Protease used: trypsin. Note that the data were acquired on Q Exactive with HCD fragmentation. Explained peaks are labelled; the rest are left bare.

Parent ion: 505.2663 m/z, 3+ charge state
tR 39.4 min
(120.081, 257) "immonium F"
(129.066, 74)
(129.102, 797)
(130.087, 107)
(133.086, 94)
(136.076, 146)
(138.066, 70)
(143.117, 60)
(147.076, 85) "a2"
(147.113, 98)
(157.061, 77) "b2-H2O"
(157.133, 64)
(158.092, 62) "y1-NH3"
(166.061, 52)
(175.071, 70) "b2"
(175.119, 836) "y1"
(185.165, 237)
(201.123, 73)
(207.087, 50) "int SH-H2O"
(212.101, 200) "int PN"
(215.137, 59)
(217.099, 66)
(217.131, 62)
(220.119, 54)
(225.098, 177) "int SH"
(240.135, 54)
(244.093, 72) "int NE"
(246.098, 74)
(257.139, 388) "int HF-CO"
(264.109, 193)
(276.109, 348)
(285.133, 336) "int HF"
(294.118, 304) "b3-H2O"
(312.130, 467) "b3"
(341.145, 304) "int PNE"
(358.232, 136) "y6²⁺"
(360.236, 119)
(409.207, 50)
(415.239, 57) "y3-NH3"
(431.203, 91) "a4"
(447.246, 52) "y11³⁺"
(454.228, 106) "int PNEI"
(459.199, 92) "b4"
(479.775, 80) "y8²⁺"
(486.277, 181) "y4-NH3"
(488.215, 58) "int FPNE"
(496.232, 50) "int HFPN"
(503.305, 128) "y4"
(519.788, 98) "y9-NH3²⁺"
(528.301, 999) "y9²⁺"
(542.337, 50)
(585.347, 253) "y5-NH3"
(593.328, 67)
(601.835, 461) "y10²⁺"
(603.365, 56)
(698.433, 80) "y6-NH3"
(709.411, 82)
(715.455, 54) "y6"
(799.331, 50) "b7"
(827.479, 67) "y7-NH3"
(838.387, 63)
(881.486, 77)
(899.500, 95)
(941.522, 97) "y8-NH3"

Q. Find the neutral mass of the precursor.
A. Neutral mass: 1512.777 Da; formula: (m/z − 1.00728) × 3.

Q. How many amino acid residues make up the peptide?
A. Its length is 13 residues.

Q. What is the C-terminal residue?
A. Arginine (R)

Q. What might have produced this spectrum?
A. SSHFPNEIVATRR [almost certain, 99%]